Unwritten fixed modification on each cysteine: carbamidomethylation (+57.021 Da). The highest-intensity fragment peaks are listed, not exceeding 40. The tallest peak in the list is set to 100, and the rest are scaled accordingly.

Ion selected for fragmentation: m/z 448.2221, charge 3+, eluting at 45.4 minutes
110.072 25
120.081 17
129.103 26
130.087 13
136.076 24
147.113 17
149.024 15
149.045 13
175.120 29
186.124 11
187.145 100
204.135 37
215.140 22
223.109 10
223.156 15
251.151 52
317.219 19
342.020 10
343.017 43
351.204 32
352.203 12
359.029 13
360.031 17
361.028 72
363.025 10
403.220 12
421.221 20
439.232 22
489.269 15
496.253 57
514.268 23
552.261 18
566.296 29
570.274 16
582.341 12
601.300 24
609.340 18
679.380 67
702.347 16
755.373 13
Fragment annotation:
110.072 immonium H
120.081 immonium F
129.103 y1-H2O
130.087 y1-NH3
136.076 immonium Y
147.113 y1
186.124 y2-H2O
204.135 y2
223.156 a2
251.151 b2
351.204 y3
352.203 b3
421.221 b4-H2O
439.232 b4
514.268 y4
552.261 b5-H2O
570.274 b5
601.300 y5
702.347 y6
755.373 y7-H2O
Candidate: HLTSMATSYFGK
ID confidence: 99%
Modifications: none | Molecular formula: C60H91N15O18S | Protein: Golgi apparatus membrane protein TVP23 homolog B (TVP23B, Q9NYZ1) | Precursor neutral mass: 1341.644 Da | Residues the ladder does not order: H1-L2

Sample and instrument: Sample origin: Homo sapiens. The peptides come from proteins digested with trypsin. Spectra were acquired by HCD fragmentation.